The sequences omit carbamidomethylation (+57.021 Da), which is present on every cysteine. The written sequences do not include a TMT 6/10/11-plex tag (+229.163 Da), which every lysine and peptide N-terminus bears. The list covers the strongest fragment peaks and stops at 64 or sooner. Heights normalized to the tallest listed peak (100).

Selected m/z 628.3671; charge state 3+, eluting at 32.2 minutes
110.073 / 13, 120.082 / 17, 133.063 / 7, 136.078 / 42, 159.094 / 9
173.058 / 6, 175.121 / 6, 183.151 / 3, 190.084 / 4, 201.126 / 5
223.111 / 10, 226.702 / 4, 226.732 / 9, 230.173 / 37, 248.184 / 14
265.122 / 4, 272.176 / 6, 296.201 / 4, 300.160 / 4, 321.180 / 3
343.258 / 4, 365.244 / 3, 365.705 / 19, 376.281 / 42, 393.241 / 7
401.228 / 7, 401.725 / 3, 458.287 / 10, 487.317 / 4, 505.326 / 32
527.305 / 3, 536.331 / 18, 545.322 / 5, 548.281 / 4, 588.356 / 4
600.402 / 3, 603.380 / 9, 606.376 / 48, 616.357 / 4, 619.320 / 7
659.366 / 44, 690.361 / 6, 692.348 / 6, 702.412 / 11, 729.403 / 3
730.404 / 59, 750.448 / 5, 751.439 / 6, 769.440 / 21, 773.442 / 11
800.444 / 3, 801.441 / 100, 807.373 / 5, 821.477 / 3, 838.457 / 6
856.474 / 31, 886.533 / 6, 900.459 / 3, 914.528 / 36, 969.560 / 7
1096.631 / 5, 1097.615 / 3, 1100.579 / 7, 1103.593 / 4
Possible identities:
1. LDSNAALLSYTEK - firm, 99%
Modifications: only the fixed ones
Theoretical neutral mass: 1882.0453 Da
Error: +18.1 ppm
Explained intensity: 70%
Bond coverage: 12 of 12
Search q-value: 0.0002
Measured neutral mass: 1882.079 Da
Peak labels:
- Y immonium, 136.08
- int. LS, 201.13
- whole tag, 230.17
- int. YT, 265.12
- b1, 343.26
- y1, 376.28
- b2, 458.29
- y2-H2O, 487.32
- y2, 505.33
- b3-H2O, 527.31
- b3, 545.32
- y3-H2O, 588.36
- y3, 606.38
- b4, 659.37
- a5, 702.41
- b5, 730.40
- y4-H2O, 751.44
- y4, 769.44
- a6, 773.44
- b6, 801.44
- y5-H2O, 838.46
- y5, 856.47
- a7, 886.53
- b7, 914.53
- y6, 969.56
- b9-H2O, 1096.63
- b9-NH3, 1097.62

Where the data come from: The sample material stems from Arabidopsis thaliana. Whole 9-day-old seedlings treated 12 h with 5 µg/mL tunicamycin or untreated; urea lysis, TCA precipitation, trypsin digestion, TMT labelling, high-pH reverse-phase fractionation, nanoLC-MS/MS on Q Exactive Plus. Conditions of this sample: material: whole seedlings. Cleavage enzyme: trypsin. Fragmentation method: HCD.